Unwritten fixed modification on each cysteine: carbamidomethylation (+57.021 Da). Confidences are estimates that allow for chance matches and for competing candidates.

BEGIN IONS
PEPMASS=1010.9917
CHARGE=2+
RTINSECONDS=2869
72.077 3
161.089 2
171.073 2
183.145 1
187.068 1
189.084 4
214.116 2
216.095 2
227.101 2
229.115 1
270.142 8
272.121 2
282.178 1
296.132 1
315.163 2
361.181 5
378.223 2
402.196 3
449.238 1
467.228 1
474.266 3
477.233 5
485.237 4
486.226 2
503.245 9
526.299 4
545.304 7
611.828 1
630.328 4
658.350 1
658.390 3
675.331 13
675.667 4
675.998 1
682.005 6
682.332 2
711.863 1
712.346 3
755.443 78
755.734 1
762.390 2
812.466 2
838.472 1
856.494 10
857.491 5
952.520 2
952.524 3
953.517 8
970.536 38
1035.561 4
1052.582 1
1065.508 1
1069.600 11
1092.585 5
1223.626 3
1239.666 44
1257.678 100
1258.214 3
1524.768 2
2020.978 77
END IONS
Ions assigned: 712.346 = y6 | 1035.561 = y9 | 1092.585 = y10 | 1223.626 = y11 | 711.863 = y13(2+) | 762.390 = y14(2+) | 272.121 = b3 | 2020.978 = parent
Candidate peptides: {"VGDPETAQMGPLINHDAQK": "90%"}
PTMs: none | Chemical formula: C85H137N25O30S | Theoretical neutral mass: 2019.9684 Da | Intensity explained: 19% | Observed mass: 2019.969 Da

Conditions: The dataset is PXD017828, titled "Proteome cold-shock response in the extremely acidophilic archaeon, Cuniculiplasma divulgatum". This sample is of Cuniculiplasma divulgatum origin. The study asks how the acidophilic archaeon Cuniculiplasma divulgatum responds to a short cold shock. Triplicate exponential cultures grown at 37 °C were split; one half was placed at 0 °C for 3 h while the other half stayed at 37 °C, and intracellular proteomes were compared by label-free quantification. Sample conditions: strain: S5 (JCM 30642T); material: cells; medium: modified DSMZ medium 88. Protease: trypsin.